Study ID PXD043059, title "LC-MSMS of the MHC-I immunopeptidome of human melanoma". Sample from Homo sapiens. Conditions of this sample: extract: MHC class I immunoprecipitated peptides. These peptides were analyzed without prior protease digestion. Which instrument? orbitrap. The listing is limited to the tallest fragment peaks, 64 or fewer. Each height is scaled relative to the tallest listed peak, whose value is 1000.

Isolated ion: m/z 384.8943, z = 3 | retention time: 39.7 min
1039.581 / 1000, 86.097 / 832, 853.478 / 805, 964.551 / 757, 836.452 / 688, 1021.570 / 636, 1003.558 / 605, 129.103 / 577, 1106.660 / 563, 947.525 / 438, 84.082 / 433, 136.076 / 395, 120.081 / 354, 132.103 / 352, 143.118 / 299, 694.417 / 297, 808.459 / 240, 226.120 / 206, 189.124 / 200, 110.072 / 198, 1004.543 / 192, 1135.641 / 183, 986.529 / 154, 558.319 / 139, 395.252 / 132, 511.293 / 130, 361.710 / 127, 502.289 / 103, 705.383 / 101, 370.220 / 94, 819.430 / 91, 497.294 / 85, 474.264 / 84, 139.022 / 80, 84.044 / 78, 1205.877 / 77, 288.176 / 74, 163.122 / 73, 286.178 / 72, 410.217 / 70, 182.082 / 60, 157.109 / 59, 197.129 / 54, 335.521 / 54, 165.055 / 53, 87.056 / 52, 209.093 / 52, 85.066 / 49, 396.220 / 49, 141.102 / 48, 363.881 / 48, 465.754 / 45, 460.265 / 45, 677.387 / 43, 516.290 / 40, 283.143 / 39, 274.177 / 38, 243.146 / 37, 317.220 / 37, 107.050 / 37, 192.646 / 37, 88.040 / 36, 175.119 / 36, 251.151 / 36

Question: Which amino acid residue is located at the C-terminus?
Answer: That is leucine or isoleucine (L/I).

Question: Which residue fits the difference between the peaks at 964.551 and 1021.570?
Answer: The gap amounts to 57.019; the matching residue is glycine (G) at residue mass 57.021.

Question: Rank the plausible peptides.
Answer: RRVYFNKGL
Confidence: 99%

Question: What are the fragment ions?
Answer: 84.08: imm(K-NH3); 86.10: imm(L/I); 87.06: imm(N); 120.08: imm(F); 132.10: y1; 136.08: imm(Y); 157.11: b2 2+; 189.12: y2; 243.15: int NK; 288.18: b4 2+; 317.22: y3; 361.71: b5 2+; 395.25: b3-NH3; 410.22: b6-NH3 2+; 474.26: b7-NH3 2+; 502.29: b8-H2O 2+; 511.29: b8 2+; 558.32: b4-NH3; 705.38: b5-NH3; 808.46: a6; 819.43: b6-NH3; 836.45: b6; 947.53: b7-NH3; 964.55: b7; 1003.56: b8-H2O; 1004.54: b8-NH3; 1021.57: b8